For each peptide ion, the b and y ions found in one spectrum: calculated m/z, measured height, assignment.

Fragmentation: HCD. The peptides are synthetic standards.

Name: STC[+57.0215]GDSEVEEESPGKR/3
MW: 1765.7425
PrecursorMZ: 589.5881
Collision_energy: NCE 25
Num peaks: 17
189.087 19 b2
349.118 2 b3
401.706 1 y7^2
457.288 2 y4
466.228 1 y8^2
515.762 2 y9^2
544.320 3 y5
580.283 2 y10^2
623.799 7 y11^2
673.363 2 y6
681.313 7 y12^2
709.823 47 y13^2
789.839 100 y14^2
802.405 2 y7
840.362 2 y15^2
931.448 3 y8
1030.516 1 y9

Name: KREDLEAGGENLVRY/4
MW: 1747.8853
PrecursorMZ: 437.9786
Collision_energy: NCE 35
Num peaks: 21
182.081 6 y1
265.140 2 b4^2
275.671 2 y4^2
321.682 3 b5^2
338.182 67 y2
386.203 8 b6^2
421.722 9 b7^2
437.251 100 y3
450.233 12 b8^2
478.743 18 b9^2
529.273 14 b4
543.265 18 b10^2
550.335 17 y4
600.286 12 b11^2
642.357 4 b5
664.378 7 y5
771.400 10 b6
842.437 5 b7
899.458 4 b8
956.480 6 b9
1085.522 3 b10

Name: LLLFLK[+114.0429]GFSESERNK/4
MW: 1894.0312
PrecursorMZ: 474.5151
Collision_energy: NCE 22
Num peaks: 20
227.175 21 b2
261.156 5 y2
317.169 1 y5^2
340.259 5 b3
421.779 2 b6^2
425.207 5 y7^2
432.549 11 y10^3
470.244 12 y11^3
487.328 6 b4
498.741 6 y8^2
519.267 25 y12^3
527.252 41 y9^2
556.962 100 y13^3
594.656 19 y14^3
600.412 2 b5
648.321 12 y10^2
704.863 18 y11^2
762.374 1 y6
778.397 14 y12^2
834.939 1 y13^2

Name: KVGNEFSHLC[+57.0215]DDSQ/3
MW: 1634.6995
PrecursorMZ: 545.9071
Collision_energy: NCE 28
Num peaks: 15
147.076 58 y1
228.171 2 b2
234.108 12 y2
338.177 2 b6^2
450.222 6 b8^2
506.764 6 b9^2
528.278 5 b5
586.779 20 b10^2
644.293 22 b11^2
675.346 2 b6
701.806 100 b12^2
745.322 90 b13^2
762.378 3 b7
899.437 4 b8
1012.521 6 b9

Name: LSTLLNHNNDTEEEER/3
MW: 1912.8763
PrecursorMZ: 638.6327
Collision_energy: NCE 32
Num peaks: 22
175.119 23 y1
201.123 35 b2
302.171 14 b3
304.162 32 y2
415.255 9 b4
433.204 22 y3
562.247 42 y4
636.758 69 y10^2
691.289 40 y5
693.779 59 y11^2
750.321 68 y12^2
779.441 2 b7
792.337 57 y6
806.864 57 y13^2
857.387 93 y14^2
900.903 100 y15^2
907.364 22 y7
1021.407 33 y8
1135.450 62 y9
1272.509 20 y10
1386.552 19 y11
1499.636 4 y12

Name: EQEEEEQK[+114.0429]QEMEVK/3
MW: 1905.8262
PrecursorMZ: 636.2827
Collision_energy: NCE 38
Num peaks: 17
147.113 83 y1
246.181 100 y2
258.108 44 b2
375.224 28 y3
387.151 14 b3
503.255 9 y7^2
506.264 59 y4
516.194 6 b4
567.285 3 y8^2
635.307 68 y5
645.236 5 b5
763.365 67 y6
825.370 2 y12^2
1005.503 26 y7
1133.562 5 y8
1262.604 5 y9
1391.647 2 y10

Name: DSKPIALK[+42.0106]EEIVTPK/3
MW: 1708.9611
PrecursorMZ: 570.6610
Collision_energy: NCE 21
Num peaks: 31
147.113 1 y1
244.166 29 y2
279.186 1 y5^2
331.161 5 b3
345.213 43 y3
363.213 4 b7^2
408.229 7 y7^2
444.282 18 y4
448.266 48 b8^2
493.282 30 y8^2
512.787 18 b9^2
541.298 10 b5
549.824 36 y9^2
557.366 19 y5
577.309 23 b10^2
585.342 5 y10^2
612.335 37 b6
633.851 21 b11^2
683.385 17 b12^2
686.408 41 y6
690.411 8 y12^2
725.419 30 b7
733.909 11 b13^2
754.458 9 y13^2
815.451 100 y7
895.525 13 b8
985.556 23 y8
1024.567 4 b9
1098.641 3 y9
1153.610 9 b10
1266.694 4 b11

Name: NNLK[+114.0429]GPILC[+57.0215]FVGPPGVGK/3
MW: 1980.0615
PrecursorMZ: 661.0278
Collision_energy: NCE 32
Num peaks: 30
147.113 7 y1
204.134 11 y2
229.093 30 b2
277.668 4 y6^2
303.203 2 y3
342.177 16 b3
360.224 2 y4
369.698 3 b6^2
426.240 7 b7^2
429.248 1 y9^2
457.277 18 y5
482.782 2 b8^2
509.263 2 y10^2
554.330 56 y6
562.798 2 b9^2
584.315 6 b4
611.351 100 y7
641.337 3 b5
710.420 40 y8
738.389 2 b6
820.453 3 y15^2
851.473 12 b7
857.488 26 y9
964.557 7 b8
1017.519 21 y10
1124.588 6 b9
1130.603 8 y11
1271.656 2 b10
1340.740 2 y13
1397.761 3 y14

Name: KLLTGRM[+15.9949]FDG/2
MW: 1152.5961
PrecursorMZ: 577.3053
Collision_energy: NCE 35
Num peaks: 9
191.066 12 y2
242.186 65 b2
355.270 35 b3
456.318 6 b4
539.789 18 b9^2
698.293 24 y6
799.340 65 y7
912.424 100 y8
1025.508 35 y9

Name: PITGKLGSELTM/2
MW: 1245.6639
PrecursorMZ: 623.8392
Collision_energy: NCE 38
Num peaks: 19
150.058 84 y1
211.144 85 b2
251.106 100 y2
312.192 28 b3
364.190 2 y3
369.213 7 b4
442.248 9 b9^2
497.308 22 b5
498.790 3 b10^2
610.392 14 b6
667.414 8 b7
754.446 5 b8
878.465 5 y8
883.488 21 b9
935.487 6 y9
996.572 8 b10
1036.534 22 y10
1097.620 1 b11
1149.618 4 y11

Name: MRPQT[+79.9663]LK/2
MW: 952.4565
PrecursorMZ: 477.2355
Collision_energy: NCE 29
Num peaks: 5
147.113 100 y1
260.197 53 y2
288.149 59 b2
513.260 42 b4
666.322 31 y5

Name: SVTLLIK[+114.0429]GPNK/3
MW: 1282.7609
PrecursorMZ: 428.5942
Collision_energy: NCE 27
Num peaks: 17
147.113 23 y1
187.108 54 b2
261.156 23 y2
288.155 15 b3
329.188 15 y5^2
358.208 15 y3
385.730 13 y6^2
401.239 10 b4
415.230 100 y4
442.272 32 y7^2
463.787 6 b8^2
498.814 8 y8^2
514.324 7 b5
549.338 19 y9^2
657.368 90 y5
770.452 66 y6
883.536 88 y7

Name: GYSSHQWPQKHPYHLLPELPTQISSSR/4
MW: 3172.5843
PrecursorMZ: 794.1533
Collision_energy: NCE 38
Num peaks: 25
175.119 21 y1
221.092 6 b2
262.151 5 y2
308.124 4 b3
349.183 7 y3
436.215 42 y4
438.233 12 y8^2
532.215 12 b5
549.299 27 y5
616.297 4 b15^3
660.274 27 b6
677.358 36 y6
778.405 41 y7
798.871 6 b13^2
846.353 25 b7
867.400 8 b14^2
875.458 100 y8
923.942 8 b15^2
971.487 3 b25^3
980.484 8 b16^2
988.542 14 y9
1117.585 4 y10
1198.600 5 b20^2
1214.638 17 y11
1596.734 2 b13